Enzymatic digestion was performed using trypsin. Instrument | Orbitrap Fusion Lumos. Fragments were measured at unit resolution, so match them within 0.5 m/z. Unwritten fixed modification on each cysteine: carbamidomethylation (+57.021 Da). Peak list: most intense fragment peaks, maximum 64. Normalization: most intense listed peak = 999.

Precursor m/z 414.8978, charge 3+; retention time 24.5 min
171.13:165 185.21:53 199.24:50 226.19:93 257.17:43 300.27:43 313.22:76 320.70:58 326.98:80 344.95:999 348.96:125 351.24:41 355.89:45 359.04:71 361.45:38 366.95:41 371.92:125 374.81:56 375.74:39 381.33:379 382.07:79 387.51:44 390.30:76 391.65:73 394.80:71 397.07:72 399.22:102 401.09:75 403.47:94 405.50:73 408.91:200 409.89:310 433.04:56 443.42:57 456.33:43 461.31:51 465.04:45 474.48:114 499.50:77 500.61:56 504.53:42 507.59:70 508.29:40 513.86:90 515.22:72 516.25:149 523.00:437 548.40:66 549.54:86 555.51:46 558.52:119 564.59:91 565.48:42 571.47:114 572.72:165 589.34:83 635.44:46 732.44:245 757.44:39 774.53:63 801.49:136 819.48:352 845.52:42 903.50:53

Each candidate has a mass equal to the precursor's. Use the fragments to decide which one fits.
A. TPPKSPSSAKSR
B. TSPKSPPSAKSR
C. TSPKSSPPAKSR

Answer: A
Number of matched b and y ions: 13 for A, 6 for B and 6 for C.

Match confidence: 99%
Fragment matches:
- y3, 390.30
- y4, 461.31
- y5, 548.40
- y6, 635.44
- y7, 732.44
- y7^2, 366.95
- y8, 819.48
- y9^2, 474.48
- y10^2, 523.00
- y11^2, 571.47
- y11^3, 381.33
- b2, 199.24
- y10-18^2, 513.86
- a2, 171.13
- parent-18^3, 408.91